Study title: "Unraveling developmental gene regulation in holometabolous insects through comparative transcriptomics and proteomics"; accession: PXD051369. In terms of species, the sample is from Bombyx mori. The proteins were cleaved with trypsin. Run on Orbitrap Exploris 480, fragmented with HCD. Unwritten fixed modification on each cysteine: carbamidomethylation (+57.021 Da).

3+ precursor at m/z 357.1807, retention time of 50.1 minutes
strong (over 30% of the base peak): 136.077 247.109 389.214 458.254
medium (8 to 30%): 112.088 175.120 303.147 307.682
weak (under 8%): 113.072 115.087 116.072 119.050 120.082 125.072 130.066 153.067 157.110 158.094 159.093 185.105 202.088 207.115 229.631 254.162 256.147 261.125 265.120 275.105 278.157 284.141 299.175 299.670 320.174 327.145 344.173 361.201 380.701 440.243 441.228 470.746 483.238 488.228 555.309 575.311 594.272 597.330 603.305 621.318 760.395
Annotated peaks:
m/z 112.09: imm. R-NH3
m/z 136.08: imm. Y
m/z 157.11: y1-H2O
m/z 158.09: y1-NH3
m/z 159.09: imm. W
m/z 175.12: y1
m/z 229.63: y3(2+)
m/z 254.16: int(RP)
m/z 256.15: int(PW-CO)
m/z 265.12: a2
m/z 275.11: b2-H2O
m/z 284.14: int(PW)
m/z 307.68: y4(2+)
m/z 320.17: int(YR)
m/z 344.17: y2-NH3
m/z 361.20: y2
m/z 380.70: y5-NH3(2+)
m/z 389.21: y5(2+)
m/z 440.24: y3-H2O
m/z 441.23: y3-NH3
m/z 458.25: y3
m/z 470.75: y6(2+)
m/z 483.24: int(YYR)
m/z 594.27: b4-H2O
m/z 597.33: y4-NH3
m/z 603.31: int(YRPW)
m/z 760.40: y5-NH3
Sequences that fit: {"EYYRPWR": "99%"}
PTMs: none
Formula: C51H68N14O12
Error: +5.7 ppm
Matched intensity: 74%
Cleavages seen: 6 of 6
Neutral mass: 1068.520 Da